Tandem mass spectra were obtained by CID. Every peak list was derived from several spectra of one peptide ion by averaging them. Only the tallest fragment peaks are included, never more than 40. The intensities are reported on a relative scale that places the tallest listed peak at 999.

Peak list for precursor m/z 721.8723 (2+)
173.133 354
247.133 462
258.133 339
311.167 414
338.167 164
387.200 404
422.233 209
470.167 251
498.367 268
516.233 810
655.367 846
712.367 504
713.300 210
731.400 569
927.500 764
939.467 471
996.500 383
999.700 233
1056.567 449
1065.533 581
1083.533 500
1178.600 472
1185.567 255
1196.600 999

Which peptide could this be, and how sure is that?
SLGEEPVGGLGSLLD
Confidence: almost certain

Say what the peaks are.
1196.60 is b13, 516.23 is b5, 927.50 is y10, 1065.53 is b12-H2O, 731.40 is y8, 712.37 is b7, 1083.53 is b12, 1178.60 is b13-H2O, 939.47 is b10, 247.13 is y2, 1056.57 is y11, 311.17 is PVGG internal, 387.20 is b4, 996.50 is b11, 173.13 is a2, 1185.57 is y12

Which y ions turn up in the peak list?
y2, y8, y10, y11 and y12.

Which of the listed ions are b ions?
b4, b5, b7, b10, b11, b12 and b13.